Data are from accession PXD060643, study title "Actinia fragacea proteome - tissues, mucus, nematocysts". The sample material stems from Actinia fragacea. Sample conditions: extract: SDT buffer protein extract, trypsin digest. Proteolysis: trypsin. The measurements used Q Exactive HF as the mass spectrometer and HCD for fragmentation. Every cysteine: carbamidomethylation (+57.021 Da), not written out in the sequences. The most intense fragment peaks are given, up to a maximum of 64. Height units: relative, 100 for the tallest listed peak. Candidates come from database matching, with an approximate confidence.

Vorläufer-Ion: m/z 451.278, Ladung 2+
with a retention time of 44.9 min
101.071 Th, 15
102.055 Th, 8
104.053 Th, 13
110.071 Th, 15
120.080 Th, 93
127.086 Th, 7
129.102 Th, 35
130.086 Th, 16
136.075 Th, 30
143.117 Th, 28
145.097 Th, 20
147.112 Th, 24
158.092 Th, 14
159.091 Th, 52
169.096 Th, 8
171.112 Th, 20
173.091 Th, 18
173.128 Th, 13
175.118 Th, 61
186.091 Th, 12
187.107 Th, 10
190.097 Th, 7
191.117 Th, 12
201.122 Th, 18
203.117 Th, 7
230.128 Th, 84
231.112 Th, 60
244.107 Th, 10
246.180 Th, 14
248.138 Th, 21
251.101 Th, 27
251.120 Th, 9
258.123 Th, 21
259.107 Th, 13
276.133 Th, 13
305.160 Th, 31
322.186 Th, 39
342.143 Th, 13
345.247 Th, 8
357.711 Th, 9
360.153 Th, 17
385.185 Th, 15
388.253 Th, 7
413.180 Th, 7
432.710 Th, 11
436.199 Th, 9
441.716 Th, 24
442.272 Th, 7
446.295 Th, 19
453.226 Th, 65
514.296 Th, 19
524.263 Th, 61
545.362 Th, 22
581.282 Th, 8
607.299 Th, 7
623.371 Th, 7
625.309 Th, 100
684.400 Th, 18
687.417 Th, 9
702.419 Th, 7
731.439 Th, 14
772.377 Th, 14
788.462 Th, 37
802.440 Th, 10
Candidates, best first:
- LGWVTVVK [almost certain]
Formula: C44H72N10O10; Calculated mass: 900.5433 Da; Share of listed intensity explained: 21%; Bonds covered: 7 of 7; Source protein: Adenylyl cyclase-associated protein (LOC116292297, A0A6P8HGA7); Position in protein: 133-140; Measured neutral mass: 900.541 Da; Order not fixed by the main ion series: none
What each peak is: 147.112: y1; 246.180: y2; 345.247: y3; 446.295: y4; 545.362: y5; 731.439: y6; 788.462: y7; 171.112: b2; 129.102: y1-18; 130.086: y1-17; 357.711: y6-17^2; 143.117: a2; 442.272: p-18^2; 159.091: imm W